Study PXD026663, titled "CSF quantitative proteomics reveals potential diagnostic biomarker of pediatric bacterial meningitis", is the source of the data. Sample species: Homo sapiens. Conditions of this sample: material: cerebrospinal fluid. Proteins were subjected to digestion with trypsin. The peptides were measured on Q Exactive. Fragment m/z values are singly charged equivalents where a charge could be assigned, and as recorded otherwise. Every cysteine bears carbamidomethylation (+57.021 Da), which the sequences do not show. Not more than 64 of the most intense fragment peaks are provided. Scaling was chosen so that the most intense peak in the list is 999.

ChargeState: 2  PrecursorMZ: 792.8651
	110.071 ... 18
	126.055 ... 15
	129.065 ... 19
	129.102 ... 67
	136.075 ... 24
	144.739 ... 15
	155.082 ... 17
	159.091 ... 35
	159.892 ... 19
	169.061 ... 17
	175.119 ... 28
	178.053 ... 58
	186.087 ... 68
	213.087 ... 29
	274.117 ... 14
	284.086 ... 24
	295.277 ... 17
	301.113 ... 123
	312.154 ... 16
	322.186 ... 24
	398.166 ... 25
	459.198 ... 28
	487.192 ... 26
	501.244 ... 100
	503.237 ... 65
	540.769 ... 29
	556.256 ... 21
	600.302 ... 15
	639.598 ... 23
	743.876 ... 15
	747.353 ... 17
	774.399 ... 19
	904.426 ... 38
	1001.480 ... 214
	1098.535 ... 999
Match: GQDWPPGSGSLPCAR
Estimated confidence: 0.99
Close rivals: n/a
Mods: only the fixed ones
Theoretical neutral mass: 1583.7151 Da
Intensity explained: 79%
Protein match: Transmembrane protein 132A (TMEM132A, Q24JP5)
Precursor neutral mass: 1583.716 Da
Order not shown by the fragments: G1-Q2, G7-L11, P12-A14
Peaks accounted for: y1 175.119 | y4 503.237 | y9 904.426 | y10 1001.480 | y10 2+ 501.244 | y11 1098.535 | b2 186.087 | b3 301.113 | b4 487.192 | y11-H2O 2+ 540.769 | b2-NH3 169.061 | b3-NH3 284.086 | a4 459.198 | internal-PG 155.082 | imm W 159.091